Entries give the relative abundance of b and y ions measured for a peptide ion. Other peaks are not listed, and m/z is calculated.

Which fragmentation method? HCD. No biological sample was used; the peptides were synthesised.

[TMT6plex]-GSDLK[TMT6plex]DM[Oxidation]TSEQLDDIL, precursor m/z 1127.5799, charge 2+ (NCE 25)
374.224	10	b2
489.251	180	b3
588.324	10	y5
602.335	20	b4
661.855	20	b8(2+)
705.371	20	b9(2+)
716.383	20	y6
769.892	80	b10(2+)
833.922	140	b11(2+)
845.425	10	y7
890.464	180	b12(2+)
947.977	519	b13(2+)
959.593	40	b5
1005.491	999	b14(2+)
1062.033	759	b15(2+)
1074.620	150	b6
1180.540	40	y10
1322.703	20	b8
1538.777	20	b10
1765.909	20	y13

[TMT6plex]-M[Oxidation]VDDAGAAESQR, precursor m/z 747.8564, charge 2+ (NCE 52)
175.119	999	y1
303.178	240	y2
331.167	10	y6(2+)
377.206	80	b1
390.210	460	y3
476.274	10	b2
510.223	10	y10(2+)
519.252	60	y4
590.289	70	y5
591.301	30	b3
661.326	50	y6
706.328	60	b4
718.348	70	y7
789.385	380	y8
834.386	50	b6
904.412	100	y9
905.424	60	b7
1019.439	20	y10
1118.507	20	y11

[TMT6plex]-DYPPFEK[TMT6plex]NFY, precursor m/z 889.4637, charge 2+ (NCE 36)
182.081	20	y1
345.197	999	b1
508.260	569	b2
587.311	40	y7(2+)
605.313	220	b3
635.837	150	y8(2+)
668.371	90	b7(2+)
725.393	210	b8(2+)
798.927	50	b9(2+)
800.450	280	y4
849.434	90	b5
929.493	140	y5
978.477	160	b6
1076.561	90	y6
1173.614	440	y7
1270.667	759	y8
1433.730	180	y9

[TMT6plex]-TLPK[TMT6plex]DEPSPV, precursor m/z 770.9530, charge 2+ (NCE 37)
215.139	500	y2
302.171	50	y3
331.218	350	b1
399.224	50	y4
444.302	320	b2
507.323	999	b5(2+)
528.266	10	y5
571.845	480	b6(2+)
620.371	110	b7(2+)
663.887	280	b8(2+)
712.414	20	b9(2+)
898.613	10	b4
1013.640	70	b5
1097.604	140	y8
1142.682	50	b6
1210.688	30	y9
1326.767	20	b8

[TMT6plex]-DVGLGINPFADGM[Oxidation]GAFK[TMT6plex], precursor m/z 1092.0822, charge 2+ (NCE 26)
345.197	460	b1
376.276	450	y1
444.266	450	b2
501.287	210	b3
523.344	280	y2
594.381	80	y3
614.371	599	b4
643.326	70	y10(2+)
651.403	210	y4
671.393	370	b5
700.348	40	y11(2+)
784.477	749	b6
798.438	50	y5
841.942	20	y14(2+)
855.460	999	y6
898.520	969	b7
919.987	50	y16(2+)
970.487	180	y7
995.572	30	b8
1041.524	150	y8
1142.641	150	b9
1188.592	30	y9
1213.678	130	b10
1285.645	350	y10
1328.705	579	b11
1385.726	10	b12
1399.688	210	y11
1512.772	30	y12
1569.793	70	y13
1739.899	30	y15
1838.967	10	y16

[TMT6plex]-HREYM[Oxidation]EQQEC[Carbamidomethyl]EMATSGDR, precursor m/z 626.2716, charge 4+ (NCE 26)
175.119	90	y1
268.127	50	y5(2+)
347.167	130	y3
434.199	310	y4
449.882	70	b8(3+)
492.896	140	b9(3+)
513.703	50	y9(2+)
535.247	739	y5
546.261	100	b6(2+)
589.254	170	b11(3+)
606.284	669	y6
610.290	400	b7(2+)
632.934	60	b12(3+)
674.319	290	b8(2+)
737.325	290	y7
738.841	729	b9(2+)
818.856	230	b10(2+)
866.367	130	y8
883.377	999	b11(2+)
948.897	180	b12(2+)
984.416	70	b13(2+)
1026.398	70	y9

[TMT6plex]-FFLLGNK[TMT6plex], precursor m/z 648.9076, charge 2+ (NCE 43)
376.276	330	y1
377.239	999	b1
490.319	180	y2
524.307	879	b2
547.340	589	y3
637.391	529	b3
660.424	330	y4
750.475	170	b4
773.508	150	y5
807.497	70	b5
920.577	120	y6

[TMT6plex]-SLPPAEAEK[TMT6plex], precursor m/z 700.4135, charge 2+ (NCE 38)
317.202	999	b1
376.276	360	y1
430.286	779	b2
437.248	130	y6(2+)
485.774	430	y7(2+)
505.318	130	y2
527.339	60	b3
576.355	250	y3
695.429	30	b5
705.398	140	y4
776.435	100	y5
824.472	60	b6
873.488	350	y6
895.509	20	b7
970.541	659	y7
1024.551	30	b8
1083.625	40	y8

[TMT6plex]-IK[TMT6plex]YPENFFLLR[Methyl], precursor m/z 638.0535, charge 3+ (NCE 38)
189.135	999	y1
302.219	70	y2
343.254	320	b1
350.760	420	b2(2+)
415.303	60	y3
432.291	569	b3(2+)
480.818	30	b4(2+)
525.293	40	y8(2+)
545.339	310	b5(2+)
562.371	140	y4
602.361	649	b6(2+)
675.895	579	b7(2+)
700.512	80	b2
709.440	210	y5
749.429	390	b8(2+)
785.453	220	y10(2+)
805.971	170	b9(2+)
823.482	200	y6
862.513	40	b10(2+)
952.525	80	y7
1049.578	360	y8
1212.641	90	y9

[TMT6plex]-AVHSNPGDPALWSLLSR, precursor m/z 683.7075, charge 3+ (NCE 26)
262.151	10	y2
269.171	40	b3(2+)
312.687	30	b4(2+)
369.708	280	b5(2+)
375.235	10	y3
400.276	30	b2
418.235	50	b6(2+)
446.746	100	b7(2+)
488.319	20	y4
504.259	999	b8(2+)
521.806	180	y9(2+)
537.335	60	b3
552.785	30	b9(2+)
575.351	90	y5
588.304	120	b10(2+)
624.367	30	b4
644.846	160	b11(2+)
656.356	340	y12(2+)
713.378	30	y13(2+)
737.886	40	b12(2+)
738.410	190	b5
756.894	10	y14(2+)
761.430	170	y6
874.515	80	y7
894.486	10	b15(2+)
945.552	30	y8
1007.511	130	b8
1042.604	450	y9
1157.631	60	y10
1214.653	30	y11
1311.706	130	y12

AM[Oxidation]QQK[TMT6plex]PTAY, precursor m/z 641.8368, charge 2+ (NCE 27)
182.081	50	y1
219.080	200	b2
253.118	40	y2
347.138	70	b3
416.731	210	b5(2+)
451.219	739	y4
475.197	40	b4
515.781	100	b7(2+)
532.801	120	y7(2+)
551.300	300	b8(2+)
606.318	50	y8(2+)
808.477	390	y5
832.455	999	b5
936.535	150	y6
1064.594	330	y7

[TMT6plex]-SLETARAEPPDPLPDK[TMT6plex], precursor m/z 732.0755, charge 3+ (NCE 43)
294.681	50	y3(2+)
317.202	210	b1
376.276	969	y1
430.286	130	b2
444.261	210	b6(2+)
457.263	30	y6(2+)
479.780	70	b7(2+)
491.303	110	y2
544.301	250	b8(2+)
554.316	40	y8(2+)
559.329	240	b3
588.355	999	y3
592.827	70	b9(2+)
660.377	160	b4
698.867	320	b11(2+)
701.440	80	y4
731.414	100	b5
732.406	110	y11(2+)
747.393	30	b12(2+)
798.492	280	y5
887.515	30	b6
913.519	20	y6
1010.572	10	y7
1087.594	40	b8
1107.625	20	y8
1396.727	50	b11